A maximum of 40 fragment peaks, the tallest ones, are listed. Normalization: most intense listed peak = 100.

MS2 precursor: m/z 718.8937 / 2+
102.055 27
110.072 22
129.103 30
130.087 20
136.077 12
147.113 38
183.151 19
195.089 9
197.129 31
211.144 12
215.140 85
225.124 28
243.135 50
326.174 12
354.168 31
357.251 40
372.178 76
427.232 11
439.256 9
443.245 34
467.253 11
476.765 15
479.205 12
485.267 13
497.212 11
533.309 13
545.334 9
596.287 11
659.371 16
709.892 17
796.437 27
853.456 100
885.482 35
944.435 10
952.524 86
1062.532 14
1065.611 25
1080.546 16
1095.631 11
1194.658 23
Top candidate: ELEIVGHNSTPLK [confident]
Elemental formula: C63H105N17O21
Theoretical neutral mass: 1435.7671 Da
Explained intensity: 82%
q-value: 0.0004
Organism: Saccharomyces cerevisiae
Observed mass: 1435.773 Da
Order not fixed by the main ion series: E1-L2, S9-T10, P11-L12
Assigned peaks: 102.055 [a1] | 110.072 [H immonium] | 129.103 [y1-H2O] | 130.087 [y1-NH3] | 147.113 [y1] | 183.151 [int. PL-CO] | 195.089 [int. GH] | 211.144 [int. PL] | 215.140 [a2] | 225.124 [b2-H2O] | 243.135 [b2] | 354.168 [b3-H2O] | 357.251 [y3] | 372.178 [b3] | 427.232 [y8²⁺] | 467.253 [b4-H2O] | 476.765 [y9²⁺] | 485.267 [b4] | 533.309 [y10²⁺] | 545.334 [y5] | 659.371 [y6] | 709.892 [parent-H2O²⁺] | 796.437 [y7] | 853.456 [y8] | 952.524 [y9] | 1062.532 [b10-H2O] | 1065.611 [y10] | 1080.546 [b10] | 1194.658 [y11]

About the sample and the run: Biological source: Saccharomyces cerevisiae. Experimental condition: material: mitochondria; genotype: fmp40 deletion; method: Orbitrap Exploris 480, DDA positive mode. Digestion of the proteins employed trypsin. For these spectra the fragmentation method was HCD.